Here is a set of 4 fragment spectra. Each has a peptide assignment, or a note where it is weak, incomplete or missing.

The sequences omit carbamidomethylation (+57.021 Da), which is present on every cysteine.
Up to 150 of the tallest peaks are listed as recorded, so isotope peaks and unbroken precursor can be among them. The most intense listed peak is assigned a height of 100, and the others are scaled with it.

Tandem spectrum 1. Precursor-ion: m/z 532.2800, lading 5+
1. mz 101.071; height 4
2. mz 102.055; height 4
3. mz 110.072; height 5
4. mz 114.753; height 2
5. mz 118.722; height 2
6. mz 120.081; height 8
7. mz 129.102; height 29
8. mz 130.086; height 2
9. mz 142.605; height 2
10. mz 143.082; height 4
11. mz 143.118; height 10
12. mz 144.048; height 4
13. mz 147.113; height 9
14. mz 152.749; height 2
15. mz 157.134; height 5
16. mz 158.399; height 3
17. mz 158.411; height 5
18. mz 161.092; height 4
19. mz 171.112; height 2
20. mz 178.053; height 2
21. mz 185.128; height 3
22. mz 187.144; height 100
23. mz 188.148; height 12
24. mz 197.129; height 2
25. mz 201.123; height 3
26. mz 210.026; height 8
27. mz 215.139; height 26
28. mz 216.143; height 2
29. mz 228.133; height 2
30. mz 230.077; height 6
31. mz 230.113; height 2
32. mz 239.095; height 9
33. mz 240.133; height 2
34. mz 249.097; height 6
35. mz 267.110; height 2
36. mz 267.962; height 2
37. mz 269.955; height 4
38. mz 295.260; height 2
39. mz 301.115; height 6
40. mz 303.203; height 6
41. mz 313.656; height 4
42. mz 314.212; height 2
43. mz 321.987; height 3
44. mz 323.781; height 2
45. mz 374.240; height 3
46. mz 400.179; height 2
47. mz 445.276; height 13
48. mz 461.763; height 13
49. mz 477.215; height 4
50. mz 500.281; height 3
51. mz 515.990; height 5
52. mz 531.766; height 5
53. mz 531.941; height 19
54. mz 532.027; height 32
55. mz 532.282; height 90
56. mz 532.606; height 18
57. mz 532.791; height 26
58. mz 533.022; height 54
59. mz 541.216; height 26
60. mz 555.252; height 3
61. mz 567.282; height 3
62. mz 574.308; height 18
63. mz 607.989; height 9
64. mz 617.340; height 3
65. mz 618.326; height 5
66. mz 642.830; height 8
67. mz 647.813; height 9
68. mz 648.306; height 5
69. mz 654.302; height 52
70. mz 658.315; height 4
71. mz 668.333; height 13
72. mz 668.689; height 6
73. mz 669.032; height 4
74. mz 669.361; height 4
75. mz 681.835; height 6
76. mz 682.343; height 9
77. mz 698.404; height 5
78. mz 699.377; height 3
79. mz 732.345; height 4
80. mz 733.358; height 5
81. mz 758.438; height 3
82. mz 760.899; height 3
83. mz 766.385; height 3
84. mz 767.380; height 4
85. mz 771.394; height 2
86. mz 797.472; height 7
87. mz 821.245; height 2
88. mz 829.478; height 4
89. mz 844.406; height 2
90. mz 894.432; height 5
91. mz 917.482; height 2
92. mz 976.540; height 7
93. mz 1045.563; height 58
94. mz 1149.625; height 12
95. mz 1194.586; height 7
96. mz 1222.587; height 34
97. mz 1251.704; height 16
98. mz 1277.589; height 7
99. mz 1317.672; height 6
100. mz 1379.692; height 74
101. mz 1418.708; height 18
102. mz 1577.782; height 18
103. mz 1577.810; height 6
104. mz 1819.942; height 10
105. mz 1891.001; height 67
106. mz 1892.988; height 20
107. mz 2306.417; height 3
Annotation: y1 at 147.113, y3 at 303.203, y4 at 374.240, y5 at 445.276, y6 at 574.308, y8 at 758.438, y9 at 829.478, y10 at 976.540, y12^2 at 617.340, y15^2 at 760.899, y16 at 1577.810, y19 at 1819.942, y20 at 1891.001, y21^3 at 668.689, b6 at 541.216, b7 at 654.302, b8 at 767.380, y1-18 at 129.102, y1-17 at 130.086, y25-18^2 at 1149.625, prec^5 at 532.282, int(AGV) at 228.133, int(GTA) at 230.113, Imm-E at 102.055, Imm-H at 110.072, Imm-F at 120.081
Ranked matches:
  M[Oxidation]GHAGAIIAGGKGTADEKFAALEAAGVK (99%)
Organism: Escherichia coli

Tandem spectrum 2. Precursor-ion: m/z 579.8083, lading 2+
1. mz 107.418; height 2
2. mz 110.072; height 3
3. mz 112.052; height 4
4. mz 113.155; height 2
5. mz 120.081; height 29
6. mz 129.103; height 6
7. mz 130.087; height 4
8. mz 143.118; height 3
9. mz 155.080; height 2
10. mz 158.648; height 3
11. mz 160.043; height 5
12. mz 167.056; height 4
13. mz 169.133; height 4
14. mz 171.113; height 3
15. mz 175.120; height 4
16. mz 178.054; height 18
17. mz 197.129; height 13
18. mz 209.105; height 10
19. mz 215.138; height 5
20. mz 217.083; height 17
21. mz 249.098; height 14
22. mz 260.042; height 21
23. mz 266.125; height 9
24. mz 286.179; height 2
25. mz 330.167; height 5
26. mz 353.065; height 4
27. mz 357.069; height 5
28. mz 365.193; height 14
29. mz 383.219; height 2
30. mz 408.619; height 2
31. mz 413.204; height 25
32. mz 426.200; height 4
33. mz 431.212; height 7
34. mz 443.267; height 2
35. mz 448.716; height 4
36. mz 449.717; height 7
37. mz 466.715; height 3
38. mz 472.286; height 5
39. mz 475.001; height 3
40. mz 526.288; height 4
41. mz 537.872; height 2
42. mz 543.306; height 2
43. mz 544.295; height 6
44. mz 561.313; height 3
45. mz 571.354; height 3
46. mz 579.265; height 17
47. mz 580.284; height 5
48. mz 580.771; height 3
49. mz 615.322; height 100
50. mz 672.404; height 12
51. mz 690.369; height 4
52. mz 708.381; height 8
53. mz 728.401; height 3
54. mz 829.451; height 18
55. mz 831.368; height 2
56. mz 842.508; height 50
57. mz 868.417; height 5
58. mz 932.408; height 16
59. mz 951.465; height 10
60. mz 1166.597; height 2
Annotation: y1 at 175.120, y5 at 615.322, y6 at 728.401, y7 at 829.451, b2 at 217.083, b3 at 330.167, b4 at 431.212, b5 at 544.295, b4-18 at 413.204, b5-18 at 526.288
Ranked matches:
  TDITIPQSQR (99%)
Organism: Escherichia coli

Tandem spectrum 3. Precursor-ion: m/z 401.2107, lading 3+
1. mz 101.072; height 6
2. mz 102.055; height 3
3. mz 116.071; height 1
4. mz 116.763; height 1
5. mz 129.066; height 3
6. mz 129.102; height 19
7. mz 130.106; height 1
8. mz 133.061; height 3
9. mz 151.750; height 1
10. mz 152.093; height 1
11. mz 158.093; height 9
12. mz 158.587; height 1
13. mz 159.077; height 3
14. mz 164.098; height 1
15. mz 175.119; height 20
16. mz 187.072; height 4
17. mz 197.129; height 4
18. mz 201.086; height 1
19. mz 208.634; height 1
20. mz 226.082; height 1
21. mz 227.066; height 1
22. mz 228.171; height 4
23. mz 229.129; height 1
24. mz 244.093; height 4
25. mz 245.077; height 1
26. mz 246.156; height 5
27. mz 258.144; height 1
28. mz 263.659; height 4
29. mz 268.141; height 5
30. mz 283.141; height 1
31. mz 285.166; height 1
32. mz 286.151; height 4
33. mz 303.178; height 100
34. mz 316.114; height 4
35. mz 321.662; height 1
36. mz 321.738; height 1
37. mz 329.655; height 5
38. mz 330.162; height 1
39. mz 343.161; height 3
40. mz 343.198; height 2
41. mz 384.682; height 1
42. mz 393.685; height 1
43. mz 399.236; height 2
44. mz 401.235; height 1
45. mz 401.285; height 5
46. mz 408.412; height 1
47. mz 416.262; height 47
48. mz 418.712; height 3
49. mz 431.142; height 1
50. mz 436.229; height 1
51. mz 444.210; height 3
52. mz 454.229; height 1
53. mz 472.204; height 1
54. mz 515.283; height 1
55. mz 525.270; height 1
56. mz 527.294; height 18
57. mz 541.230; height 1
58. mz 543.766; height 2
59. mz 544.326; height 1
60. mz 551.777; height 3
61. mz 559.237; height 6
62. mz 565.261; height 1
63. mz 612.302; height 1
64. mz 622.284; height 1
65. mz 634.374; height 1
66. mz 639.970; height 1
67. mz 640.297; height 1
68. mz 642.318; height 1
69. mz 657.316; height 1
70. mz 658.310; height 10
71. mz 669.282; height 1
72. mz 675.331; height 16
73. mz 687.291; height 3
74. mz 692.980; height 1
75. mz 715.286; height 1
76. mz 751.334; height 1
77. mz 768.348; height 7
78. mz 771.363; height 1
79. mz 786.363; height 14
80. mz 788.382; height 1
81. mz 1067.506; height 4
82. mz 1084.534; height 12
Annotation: y1 at 175.119, y2 at 246.156, y3 at 303.178, y3^2 at 152.093, y4 at 416.262, y4^2 at 208.634, y5 at 544.326, y10^2 at 551.777, b2 at 228.171, b3 at 343.198, b6 at 658.310, b6^2 at 329.655, b7 at 786.363, b7^2 at 393.685, y1-17 at 158.093, y2-17 at 229.129, y3-18 at 285.166, y3-17 at 286.151, y4-17 at 399.236, y5-17 at 527.294, y6-17 at 642.318, y6-17^2 at 321.662, y7-17 at 771.363, y10-18 at 1084.534, b5-18 at 525.270, b6-18 at 640.297, b7-18 at 768.348, b7-18^2 at 384.682, int(GA) at 129.066, int(DA-28) at 159.077, int(DA) at 187.072, int(AE) at 201.086, int(ED-18) at 227.066, int(DQ) at 244.093, int(ED) at 245.077, int(DAE) at 316.114, int(DAED) at 431.142, int(KDAE) at 444.210, Imm-Q at 101.072, Imm-E at 102.055
Ranked matches:
  VKDAEDQLGAR (99%)
Organism: Escherichia coli

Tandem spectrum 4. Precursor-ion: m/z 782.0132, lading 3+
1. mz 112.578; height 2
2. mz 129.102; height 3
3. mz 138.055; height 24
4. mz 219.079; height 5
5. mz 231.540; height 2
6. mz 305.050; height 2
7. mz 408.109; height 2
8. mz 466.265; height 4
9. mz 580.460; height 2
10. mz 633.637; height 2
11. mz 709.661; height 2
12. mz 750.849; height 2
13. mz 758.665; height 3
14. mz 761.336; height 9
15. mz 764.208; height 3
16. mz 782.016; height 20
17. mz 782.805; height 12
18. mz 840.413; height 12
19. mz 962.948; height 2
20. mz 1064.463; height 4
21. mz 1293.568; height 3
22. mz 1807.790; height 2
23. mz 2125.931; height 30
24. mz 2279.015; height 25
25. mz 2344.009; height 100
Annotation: y4 at 466.265, y15^2 at 840.413, y19 at 2125.931, b2 at 219.079, y1-18 at 129.102, prec^3 at 782.016
Ranked matches:
  AM[Oxidation]SDDEPKQDKTSQDADFTAK (60%)
  none of these (40%)

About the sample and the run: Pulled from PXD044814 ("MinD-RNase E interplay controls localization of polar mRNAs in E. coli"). Source species: Escherichia coli. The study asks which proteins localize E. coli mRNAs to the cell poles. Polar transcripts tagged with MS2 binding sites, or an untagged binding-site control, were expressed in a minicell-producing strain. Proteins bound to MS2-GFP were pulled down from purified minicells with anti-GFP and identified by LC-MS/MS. Enzyme: trypsin. The instrument in this experiment was Q Exactive Plus. Fragment peaks have been charge-reduced to 1+ wherever their charge could be determined.